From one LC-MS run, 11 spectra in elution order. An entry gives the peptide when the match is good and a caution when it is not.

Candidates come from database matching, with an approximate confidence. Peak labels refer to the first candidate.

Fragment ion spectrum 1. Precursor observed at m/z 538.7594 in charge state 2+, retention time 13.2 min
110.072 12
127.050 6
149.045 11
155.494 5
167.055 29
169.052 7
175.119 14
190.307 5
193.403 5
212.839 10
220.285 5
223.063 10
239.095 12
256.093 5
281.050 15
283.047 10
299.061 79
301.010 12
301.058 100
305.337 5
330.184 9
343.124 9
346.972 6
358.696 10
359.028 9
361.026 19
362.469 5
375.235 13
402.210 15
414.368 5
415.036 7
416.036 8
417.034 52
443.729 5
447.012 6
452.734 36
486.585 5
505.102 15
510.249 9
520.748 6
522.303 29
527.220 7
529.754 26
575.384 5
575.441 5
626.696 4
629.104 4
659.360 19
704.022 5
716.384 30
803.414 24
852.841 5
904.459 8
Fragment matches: 110.072 is imm. H, 175.119 is y1, 256.093 is b3-H2O, 330.184 is y4++, 343.124 is b4-H2O, 358.696 is y5++, 375.235 is y2, 402.210 is y6++, 443.729 is y7-H2O++, 452.734 is y7++, 510.249 is y8++, 522.303 is y3, 529.754 is precursor-H2O++, 659.360 is y4, 716.384 is y5, 803.414 is y6, 904.459 is y7
Best match: GDTSGHFK[Lactyl]R
Estimated confidence: fairly high, 90%
Could also be: none in contention

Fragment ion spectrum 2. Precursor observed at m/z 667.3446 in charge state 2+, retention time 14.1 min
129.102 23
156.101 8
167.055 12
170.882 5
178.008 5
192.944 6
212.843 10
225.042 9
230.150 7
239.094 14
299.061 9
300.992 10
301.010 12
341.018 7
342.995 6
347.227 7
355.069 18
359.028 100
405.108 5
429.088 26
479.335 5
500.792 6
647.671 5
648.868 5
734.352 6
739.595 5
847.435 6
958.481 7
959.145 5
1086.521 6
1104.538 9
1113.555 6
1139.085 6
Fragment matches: 129.102 is y1-H2O, 230.150 is b2, 347.227 is y2, 734.352 is y5, 847.435 is y6, 1086.521 is y8-H2O, 1104.538 is y8
Best match: TKEQLEEEK[Lactyl]K
Estimated confidence: low, 40%
Could also be: none in contention

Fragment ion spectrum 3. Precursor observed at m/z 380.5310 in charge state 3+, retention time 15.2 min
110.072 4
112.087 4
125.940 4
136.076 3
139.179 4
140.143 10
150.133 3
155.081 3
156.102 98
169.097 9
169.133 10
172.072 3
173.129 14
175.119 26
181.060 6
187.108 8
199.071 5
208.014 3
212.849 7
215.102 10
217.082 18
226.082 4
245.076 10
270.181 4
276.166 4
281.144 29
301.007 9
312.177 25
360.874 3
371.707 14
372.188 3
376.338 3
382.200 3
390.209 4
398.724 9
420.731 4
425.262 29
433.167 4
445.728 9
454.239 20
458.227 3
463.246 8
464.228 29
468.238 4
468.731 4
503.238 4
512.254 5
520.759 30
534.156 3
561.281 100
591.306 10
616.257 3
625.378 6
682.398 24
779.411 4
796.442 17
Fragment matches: 110.072 is imm. H, 112.087 is imm. R-NH3, 175.119 is y1, 187.108 is a2, 215.102 is b2, 312.177 is y2, 372.188 is int NGK[Lactyl], 390.209 is y6-NH3++, 398.724 is y6++, 425.262 is y3, 454.239 is y7-H2O++, 463.246 is y7++, 520.759 is y8++, 625.378 is y4, 682.398 is y5, 779.411 is y6-NH3, 796.442 is y6
Best match: VDENGK[Lactyl]IHR
Estimated confidence: fairly high, 90%
Could also be: none in contention

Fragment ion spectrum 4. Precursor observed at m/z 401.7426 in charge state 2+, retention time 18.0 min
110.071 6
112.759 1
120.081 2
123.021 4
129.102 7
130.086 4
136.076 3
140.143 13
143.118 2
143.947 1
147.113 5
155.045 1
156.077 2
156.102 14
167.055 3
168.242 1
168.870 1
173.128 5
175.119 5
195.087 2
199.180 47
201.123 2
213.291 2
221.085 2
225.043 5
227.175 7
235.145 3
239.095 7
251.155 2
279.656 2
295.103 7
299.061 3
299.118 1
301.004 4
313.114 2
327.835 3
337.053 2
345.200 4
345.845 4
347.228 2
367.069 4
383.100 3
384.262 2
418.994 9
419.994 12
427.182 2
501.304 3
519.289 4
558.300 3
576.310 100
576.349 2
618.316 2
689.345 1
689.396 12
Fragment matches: 129.102 is y1-H2O, 130.086 is y1-NH3, 147.113 is y1, 199.180 is a2, 227.175 is b2, 279.656 is y5-H2O++, 345.200 is y6++, 519.289 is y4, 558.300 is y5-H2O, 576.310 is y5, 689.396 is y6
Best match: LLGTRDK
Estimated confidence: low, 40%
Could also be: LIGSK[Lactyl]GR - very low, 15%
More than one sequence is compatible with the scan.

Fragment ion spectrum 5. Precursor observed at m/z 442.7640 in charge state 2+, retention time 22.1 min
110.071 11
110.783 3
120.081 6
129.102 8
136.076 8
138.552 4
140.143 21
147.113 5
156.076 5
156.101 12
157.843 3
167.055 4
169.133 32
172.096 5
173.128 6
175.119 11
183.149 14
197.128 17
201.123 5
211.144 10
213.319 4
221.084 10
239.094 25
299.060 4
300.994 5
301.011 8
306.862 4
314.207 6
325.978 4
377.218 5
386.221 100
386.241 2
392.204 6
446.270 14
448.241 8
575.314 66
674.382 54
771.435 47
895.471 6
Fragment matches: 169.133 is int PV-CO, 175.119 is y1, 183.149 is a2, 197.128 is int PV, 211.144 is b2, 377.218 is y6-H2O++, 386.221 is y6++, 446.270 is y3, 575.314 is y4, 674.382 is y5, 771.435 is y6
Best match: IPVEAK[Lactyl]R
Estimated confidence: low, 55%
Could also be: LPVEITGR - very low, 30%
More than one sequence is compatible with the scan.

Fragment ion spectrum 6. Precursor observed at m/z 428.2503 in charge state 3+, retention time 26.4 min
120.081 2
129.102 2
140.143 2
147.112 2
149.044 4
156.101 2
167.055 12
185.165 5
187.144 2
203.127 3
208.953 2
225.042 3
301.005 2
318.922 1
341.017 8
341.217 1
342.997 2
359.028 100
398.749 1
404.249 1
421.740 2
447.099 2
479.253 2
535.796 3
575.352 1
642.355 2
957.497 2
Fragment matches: 129.102 is y1-H2O, 147.112 is y1, 185.165 is a2, 404.249 is y4, 421.740 is y7++, 479.253 is y8++, 535.796 is y9++, 642.355 is y6, 957.497 is y8
Best match: VILDK[Lactyl]HTGTVK
Estimated confidence: low, 40%
Could also be: none in contention

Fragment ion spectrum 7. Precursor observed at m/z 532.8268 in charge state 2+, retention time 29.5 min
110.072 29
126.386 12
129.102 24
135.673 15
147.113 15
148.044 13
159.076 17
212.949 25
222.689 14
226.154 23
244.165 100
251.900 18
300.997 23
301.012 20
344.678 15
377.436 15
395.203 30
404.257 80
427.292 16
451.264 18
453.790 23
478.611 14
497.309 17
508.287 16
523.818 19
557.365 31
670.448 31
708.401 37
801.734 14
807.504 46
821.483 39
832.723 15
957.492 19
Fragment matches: 110.072 is imm. H, 129.102 is y1-H2O, 147.113 is y1, 159.076 is b2, 226.154 is y2-H2O, 244.165 is y2, 395.203 is b4, 404.257 is y6++, 427.292 is int IK[Lactyl]L, 451.264 is b8-NH3++, 453.790 is y7++, 497.309 is y8++, 508.287 is b5, 523.818 is precursor-H2O++, 557.365 is y4, 670.448 is y5, 708.401 is b6, 807.504 is y6, 821.483 is b7
Best match: ASVHIK[Lactyl]LPK
Estimated confidence: fairly high, 90%
Could also be: none in contention

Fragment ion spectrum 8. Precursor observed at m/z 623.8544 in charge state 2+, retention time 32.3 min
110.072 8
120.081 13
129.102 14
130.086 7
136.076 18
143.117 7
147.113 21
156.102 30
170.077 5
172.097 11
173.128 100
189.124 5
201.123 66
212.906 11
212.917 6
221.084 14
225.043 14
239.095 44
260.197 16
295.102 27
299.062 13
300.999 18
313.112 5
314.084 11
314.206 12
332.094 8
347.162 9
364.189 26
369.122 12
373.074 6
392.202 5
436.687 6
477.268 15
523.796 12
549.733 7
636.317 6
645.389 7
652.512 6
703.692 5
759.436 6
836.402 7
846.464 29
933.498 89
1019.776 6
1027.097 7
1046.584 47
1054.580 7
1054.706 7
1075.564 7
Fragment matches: 129.102 is y1-H2O, 130.086 is y1-NH3, 147.113 is y1, 173.128 is a2, 201.123 is b2, 260.197 is y2, 314.206 is b3, 523.796 is y10++, 645.389 is y6, 759.436 is y7, 846.464 is y8, 933.498 is y9, 1046.584 is y10
Best match: SIISSNGK[Lactyl]GAIK
Estimated confidence: fairly high, 85%
Could also be: none in contention

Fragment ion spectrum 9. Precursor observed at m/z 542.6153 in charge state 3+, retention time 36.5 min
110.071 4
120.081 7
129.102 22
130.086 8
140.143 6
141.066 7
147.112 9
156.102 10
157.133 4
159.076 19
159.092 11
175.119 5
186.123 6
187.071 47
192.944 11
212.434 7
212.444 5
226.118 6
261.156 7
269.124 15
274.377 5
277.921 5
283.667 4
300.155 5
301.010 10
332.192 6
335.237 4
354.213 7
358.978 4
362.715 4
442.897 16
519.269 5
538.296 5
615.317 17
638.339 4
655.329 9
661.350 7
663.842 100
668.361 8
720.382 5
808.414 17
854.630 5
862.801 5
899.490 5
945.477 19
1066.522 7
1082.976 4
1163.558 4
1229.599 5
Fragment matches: 110.071 is imm. H, 120.081 is imm. F, 129.102 is y1-H2O, 130.086 is y1-NH3, 147.112 is y1, 159.076 is a2, 187.071 is b2, 261.156 is y2, 269.124 is int PGN, 300.155 is b3, 332.192 is y3, 442.897 is y11+++, 519.269 is int PGNLH, 615.317 is y10++, 655.329 is y11-NH3++, 661.350 is y5, 663.842 is y11++, 720.382 is y12++, 808.414 is y6, 945.477 is y7
Best match: GEIPGNLHFK[Lactyl]EANK
Estimated confidence: fairly high, 90%
Could also be: none in contention

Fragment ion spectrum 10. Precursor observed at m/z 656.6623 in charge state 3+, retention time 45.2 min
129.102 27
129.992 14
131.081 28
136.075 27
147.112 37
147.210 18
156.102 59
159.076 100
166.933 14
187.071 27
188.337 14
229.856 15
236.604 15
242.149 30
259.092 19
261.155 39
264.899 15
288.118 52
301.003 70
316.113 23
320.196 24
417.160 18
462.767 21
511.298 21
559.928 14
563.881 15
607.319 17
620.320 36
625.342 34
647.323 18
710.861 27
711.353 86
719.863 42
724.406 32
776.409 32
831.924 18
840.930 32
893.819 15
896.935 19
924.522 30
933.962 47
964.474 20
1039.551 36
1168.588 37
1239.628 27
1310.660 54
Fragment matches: 129.102 is y1-H2O, 131.081 is y2++, 147.112 is y1, 159.076 is b2, 187.071 is int GE, 242.149 is int LQ, 259.092 is int EE, 261.155 is y2, 288.118 is b3, 316.113 is int GEE, 417.160 is b4, 462.767 is y7++, 511.298 is y4, 620.320 is y10++, 625.342 is y5, 647.323 is y11-NH3++, 710.861 is y12-H2O++, 711.353 is y12-NH3++, 719.863 is y12++, 724.406 is y6, 776.409 is y13++, 831.924 is y14-H2O++, 840.930 is y14++, 896.935 is y15-NH3++, 924.522 is y7, 933.962 is y16++, 1039.551 is y8, 1168.588 is y9, 1239.628 is y10, 1310.660 is y11
Best match: TGEELQAAEDK[Lactyl]VNHLNK
Estimated confidence: fairly high, 90%
Could also be: none in contention

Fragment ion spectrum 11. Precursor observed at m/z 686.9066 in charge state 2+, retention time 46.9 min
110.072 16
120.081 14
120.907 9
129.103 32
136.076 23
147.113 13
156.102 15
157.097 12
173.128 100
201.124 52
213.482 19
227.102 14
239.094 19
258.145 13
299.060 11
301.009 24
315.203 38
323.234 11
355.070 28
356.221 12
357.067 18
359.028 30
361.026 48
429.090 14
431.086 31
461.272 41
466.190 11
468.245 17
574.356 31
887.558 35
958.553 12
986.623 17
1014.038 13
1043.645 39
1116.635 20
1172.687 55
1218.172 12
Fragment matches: 129.103 is y1-H2O, 147.113 is y1, 157.097 is int GV, 173.128 is a2, 201.124 is b2, 258.145 is int VAS, 461.272 is y5, 468.245 is b5-H2O, 574.356 is y6, 887.558 is y8, 986.623 is y9, 1043.645 is y10, 1172.687 is y11
Best match: TVEGVK[Lactyl]IIGVASK
Estimated confidence: fairly high, 90%
Could also be: none in contention

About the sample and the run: The sample comes from Frankliniella sp. BIOUG14947-G11. Experimental condition: material: whole insect; extract: anti-lactyllysine immunoaffinity enrichment. For digestion, trypsin was used. Run on Q Exactive HF, fragmented with HCD.